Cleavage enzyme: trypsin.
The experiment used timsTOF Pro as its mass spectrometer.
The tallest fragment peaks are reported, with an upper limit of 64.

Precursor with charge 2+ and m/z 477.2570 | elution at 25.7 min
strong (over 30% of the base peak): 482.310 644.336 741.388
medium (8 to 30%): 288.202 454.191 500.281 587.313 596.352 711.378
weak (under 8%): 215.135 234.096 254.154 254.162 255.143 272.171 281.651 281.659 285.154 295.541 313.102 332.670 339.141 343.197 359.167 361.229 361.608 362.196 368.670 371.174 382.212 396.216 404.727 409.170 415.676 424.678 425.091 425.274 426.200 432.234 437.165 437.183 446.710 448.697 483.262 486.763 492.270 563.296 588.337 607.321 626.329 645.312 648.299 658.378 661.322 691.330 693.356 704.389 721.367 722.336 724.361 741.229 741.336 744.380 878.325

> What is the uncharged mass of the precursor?
952.499 Da, obtained as 2 × (m/z − 1.00728).

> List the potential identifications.
ELDNPLPR
Estimated probability: 99%

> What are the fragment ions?
272.171	y2
482.310	y4
596.352	y5
711.378	y6
254.162	y2-H2O
255.143	y2-NH3
693.356	y6-H2O
454.191	b4-H2O
Likely also present: VLPGSPDLR, 2+, precursor 477.27. Ions: y2 288.202, y4 500.281, y5 587.313, y6 644.336, y7 741.388